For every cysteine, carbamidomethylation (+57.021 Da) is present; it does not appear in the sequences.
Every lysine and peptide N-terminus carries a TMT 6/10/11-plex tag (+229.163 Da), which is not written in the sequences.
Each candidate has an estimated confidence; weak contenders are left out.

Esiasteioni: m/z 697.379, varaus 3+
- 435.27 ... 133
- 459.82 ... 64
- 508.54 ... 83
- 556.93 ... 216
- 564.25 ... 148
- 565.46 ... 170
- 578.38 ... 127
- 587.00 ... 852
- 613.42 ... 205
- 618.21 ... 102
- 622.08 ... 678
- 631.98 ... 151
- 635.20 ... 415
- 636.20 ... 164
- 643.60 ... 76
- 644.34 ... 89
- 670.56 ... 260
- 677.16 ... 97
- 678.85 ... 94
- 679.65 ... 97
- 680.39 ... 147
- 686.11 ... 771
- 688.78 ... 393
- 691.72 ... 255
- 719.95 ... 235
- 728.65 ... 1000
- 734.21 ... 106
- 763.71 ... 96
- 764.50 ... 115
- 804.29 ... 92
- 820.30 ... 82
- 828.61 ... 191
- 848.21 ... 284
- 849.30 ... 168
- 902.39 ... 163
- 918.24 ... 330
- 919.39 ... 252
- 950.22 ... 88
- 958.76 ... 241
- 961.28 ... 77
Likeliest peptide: LFQADNPNLNVAEFLR
Estimated confidence: very strong
Modified residues: only the fixed ones
Molecular formula: C92[13C]4H149N24[15N]O27
Calculated monoisotopic mass: 2089.1159 Da
Explained intensity: 59%
Backbone bonds with an ion: 10 of 15
Species: Mus musculus
Peaks accounted for:
  435.27 y3
  459.82 b6(2+)
  564.25 y4
  565.46 b8(2+)
  587.00 y10(2+)
  618.21 b3
  622.08 b9(2+)
  635.20 y5
  636.20 y5 M+1
  643.60 y11(2+)
  678.85 b10(2+)
  728.65 b11(2+)
  734.21 y6
  763.71 b12(2+)
  804.29 b5
  828.61 b13(2+)
  848.21 y7
  849.30 y7 M+1
  918.24 b6
  958.76 b15(2+)
  961.28 y8

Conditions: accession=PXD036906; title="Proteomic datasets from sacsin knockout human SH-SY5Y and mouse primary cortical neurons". Sample from Mus musculus. enzyme=trypsin. Fragmented by CID. Fragment m/z values are accurate only to about 0.5.